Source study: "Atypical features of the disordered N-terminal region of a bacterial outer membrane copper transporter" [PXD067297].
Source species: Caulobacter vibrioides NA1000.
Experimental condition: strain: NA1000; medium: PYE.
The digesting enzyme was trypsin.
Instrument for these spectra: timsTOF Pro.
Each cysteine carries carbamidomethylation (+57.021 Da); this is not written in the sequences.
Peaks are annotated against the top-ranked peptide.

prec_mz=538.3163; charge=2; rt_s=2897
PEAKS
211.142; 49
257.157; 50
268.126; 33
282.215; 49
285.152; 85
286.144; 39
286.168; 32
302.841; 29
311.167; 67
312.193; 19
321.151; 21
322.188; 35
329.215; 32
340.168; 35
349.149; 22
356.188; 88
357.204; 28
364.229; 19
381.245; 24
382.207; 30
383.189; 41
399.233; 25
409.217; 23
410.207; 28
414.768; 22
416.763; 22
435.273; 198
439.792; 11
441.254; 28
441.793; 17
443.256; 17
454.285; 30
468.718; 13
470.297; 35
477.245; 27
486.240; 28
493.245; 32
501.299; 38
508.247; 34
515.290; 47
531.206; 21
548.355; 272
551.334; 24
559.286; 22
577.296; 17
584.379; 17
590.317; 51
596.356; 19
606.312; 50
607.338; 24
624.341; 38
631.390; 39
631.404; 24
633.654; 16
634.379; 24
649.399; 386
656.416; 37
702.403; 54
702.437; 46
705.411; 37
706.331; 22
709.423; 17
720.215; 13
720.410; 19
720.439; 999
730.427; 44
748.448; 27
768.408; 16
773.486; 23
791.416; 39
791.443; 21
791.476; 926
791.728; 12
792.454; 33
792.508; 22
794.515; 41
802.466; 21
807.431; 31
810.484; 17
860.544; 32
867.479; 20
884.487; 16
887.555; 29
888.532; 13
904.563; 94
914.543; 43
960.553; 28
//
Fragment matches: 720.439: y6, 791.476: y7, 649.399: y5, 548.355: y4, 435.273: y3, 904.563: y8, 356.188: b4, 285.152: b3, 257.157: a3, 702.437: y6-H2O, 631.390: y5-H2O, 501.299: y9-NH3^2, 624.341: b7-NH3, 322.188: y2, 268.126: b3-NH3, 410.207: b5-NH3, 409.217: b5-H2O, 884.487: b9-NH3
Proposed peptide: GNLAATLLFR (prob. 99%)
Chemical formula: C49H82N14O13; Calculated monoisotopic mass: 1074.6186 Da; Precursor mass error: -0.5 ppm; Share of listed intensity explained: 64%; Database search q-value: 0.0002; Protein: biotin--[biotin carboxyl-carrier protein] ligase (CCNA_02014, A0A0H3C9M0); Protein positions: 60-69; Peptide ends: one end was not made by the enzyme; Order not shown by the fragments: G1-N2, F9-R10